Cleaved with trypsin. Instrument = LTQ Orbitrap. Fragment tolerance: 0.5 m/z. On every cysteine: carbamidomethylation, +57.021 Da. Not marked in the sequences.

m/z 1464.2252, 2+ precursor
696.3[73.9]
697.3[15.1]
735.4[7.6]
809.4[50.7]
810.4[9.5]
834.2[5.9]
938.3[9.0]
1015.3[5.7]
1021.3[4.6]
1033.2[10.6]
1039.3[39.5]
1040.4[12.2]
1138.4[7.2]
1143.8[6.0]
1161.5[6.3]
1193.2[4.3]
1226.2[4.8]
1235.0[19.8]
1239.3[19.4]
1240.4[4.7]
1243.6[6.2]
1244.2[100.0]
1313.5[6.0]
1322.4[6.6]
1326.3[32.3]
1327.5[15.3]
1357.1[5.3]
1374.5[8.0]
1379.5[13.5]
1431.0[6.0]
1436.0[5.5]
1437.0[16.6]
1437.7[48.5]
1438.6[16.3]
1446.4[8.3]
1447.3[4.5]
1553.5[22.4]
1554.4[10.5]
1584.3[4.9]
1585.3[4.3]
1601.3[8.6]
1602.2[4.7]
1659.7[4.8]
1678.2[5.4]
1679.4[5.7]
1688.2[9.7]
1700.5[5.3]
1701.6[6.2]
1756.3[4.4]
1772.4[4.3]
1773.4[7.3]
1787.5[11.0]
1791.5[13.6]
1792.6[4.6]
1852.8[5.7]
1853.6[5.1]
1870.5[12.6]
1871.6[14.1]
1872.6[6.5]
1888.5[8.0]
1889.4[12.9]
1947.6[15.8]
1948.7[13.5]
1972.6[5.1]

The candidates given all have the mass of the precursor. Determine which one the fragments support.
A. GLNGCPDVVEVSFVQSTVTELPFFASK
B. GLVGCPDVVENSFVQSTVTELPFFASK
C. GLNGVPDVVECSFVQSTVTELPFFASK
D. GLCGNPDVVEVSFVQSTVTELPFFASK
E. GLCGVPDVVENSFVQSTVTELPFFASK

Best fit: C

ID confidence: near certain, 99%
Peak labels: 696.3 is y6, 697.3 is y6 isotope, 809.4 is y7, 810.4 is y7 isotope, 834.2 is b9-17, 938.3 is y8, 1021.3 is y9-18, 1039.3 is y9, 1040.4 is y9 isotope, 1138.4 is y10, 1235.0 is y22-18^2+, 1239.3 is y11, 1240.4 is y11 isotope, 1244.2 is y22^2+, 1326.3 is y12, 1327.5 is y12 isotope, 1374.5 is b13, 1379.5 is y25^2+, 1553.5 is y14, 1554.4 is y14 isotope, 1584.3 is b15-17, 1585.3 is b15-17 isotope, 1601.3 is b15, 1602.2 is b15 isotope, 1700.5 is y15, 1701.6 is y15 isotope, 1772.4 is b17-17, 1787.5 is y16, 1870.5 is b18-18, 1888.5 is b18, 1947.6 is y17, 1948.7 is y17 isotope, 1972.6 is b19-17